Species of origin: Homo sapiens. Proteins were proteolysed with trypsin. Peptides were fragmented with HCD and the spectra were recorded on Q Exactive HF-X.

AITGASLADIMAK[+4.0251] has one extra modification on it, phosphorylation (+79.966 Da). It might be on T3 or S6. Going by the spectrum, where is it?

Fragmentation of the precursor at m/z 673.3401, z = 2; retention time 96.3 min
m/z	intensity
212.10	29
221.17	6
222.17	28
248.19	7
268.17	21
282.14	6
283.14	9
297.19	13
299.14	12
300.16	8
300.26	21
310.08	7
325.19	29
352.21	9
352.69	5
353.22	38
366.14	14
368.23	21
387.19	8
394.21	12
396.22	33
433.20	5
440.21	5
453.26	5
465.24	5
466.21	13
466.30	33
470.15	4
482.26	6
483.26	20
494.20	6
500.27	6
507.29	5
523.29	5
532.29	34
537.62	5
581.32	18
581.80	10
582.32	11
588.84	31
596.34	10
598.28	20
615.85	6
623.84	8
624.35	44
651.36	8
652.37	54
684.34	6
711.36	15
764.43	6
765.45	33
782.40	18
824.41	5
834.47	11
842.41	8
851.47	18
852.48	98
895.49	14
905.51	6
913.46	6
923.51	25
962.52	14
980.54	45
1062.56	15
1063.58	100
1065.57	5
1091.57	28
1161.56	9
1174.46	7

Localized to T3: AIT[+79.9663]GASLADIMAK[+4.0251]. Modification at T3 explains y8 at 852.48, y9 at 923.51 and y10 at 980.54; modification at S6 does not.

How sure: 99%
Assignments: 222.17 [y2], 268.17 [b3-98], 300.16 [int(LAD)], 310.08 [int(T[+79.9663]GA)], 325.19 [b4-98], 353.22 [y3], 366.14 [b3], 387.19 [int(SLAD)], 396.22 [b5-98], 453.26 [y9-18^2], 466.21 [a5], 466.30 [y4], 482.26 [y10-17^2], 483.26 [b6-98], 494.20 [b5], 532.29 [y11-98^2], 581.32 [y5], 588.84 [y12-98^2], 596.34 [b7-98], 624.35 [parent-98^2], 652.37 [y6], 765.45 [y7], 782.40 [b9-98], 834.47 [y8-18], 852.48 [y8], 895.49 [b10-98], 905.51 [y9-18], 923.51 [y9], 962.52 [y10-18], 980.54 [y10], 1063.58 [y11-98], 1161.56 [y11]